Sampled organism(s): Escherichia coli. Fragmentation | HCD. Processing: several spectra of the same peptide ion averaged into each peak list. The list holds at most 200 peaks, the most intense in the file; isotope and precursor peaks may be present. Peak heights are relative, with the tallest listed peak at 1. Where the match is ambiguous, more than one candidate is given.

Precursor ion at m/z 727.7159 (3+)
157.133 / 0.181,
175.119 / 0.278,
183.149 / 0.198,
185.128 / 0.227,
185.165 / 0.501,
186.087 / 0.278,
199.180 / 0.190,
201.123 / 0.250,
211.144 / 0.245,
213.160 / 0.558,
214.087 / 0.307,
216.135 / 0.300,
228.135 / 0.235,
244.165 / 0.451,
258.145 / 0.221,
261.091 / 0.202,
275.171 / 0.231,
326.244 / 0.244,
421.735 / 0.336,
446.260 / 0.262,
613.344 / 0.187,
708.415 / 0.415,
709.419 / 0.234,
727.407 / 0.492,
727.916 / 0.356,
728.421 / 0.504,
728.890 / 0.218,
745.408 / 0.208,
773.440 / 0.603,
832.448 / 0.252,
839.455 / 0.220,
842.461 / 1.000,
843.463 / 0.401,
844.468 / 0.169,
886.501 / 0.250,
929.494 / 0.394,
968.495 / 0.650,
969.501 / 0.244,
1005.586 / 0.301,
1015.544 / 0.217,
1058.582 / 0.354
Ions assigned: 446.260 is y4, 745.408 is y7, 842.461 is y8, 421.735 is y8^2+, 929.494 is y9, 186.087 is b2, 708.415 is b7, 839.455 is b8, 968.495 is b9, 258.145 is y2-H2O, 709.419 is b7 isotope, 843.463 is y8 isotope, 844.468 is y8 2nd isotope, 969.501 is b9 isotope
Likeliest peptide: ANRGPLVMEVNASPGLEGIEK (90%)
Molecular formula: C93H157N27O31S | Theoretical neutral mass: 2180.1260 Da | Organism: Escherichia coli | Order not fixed by the main ion series: A1-N2, R3-V7, V10-A12, G15-E17, G18-K21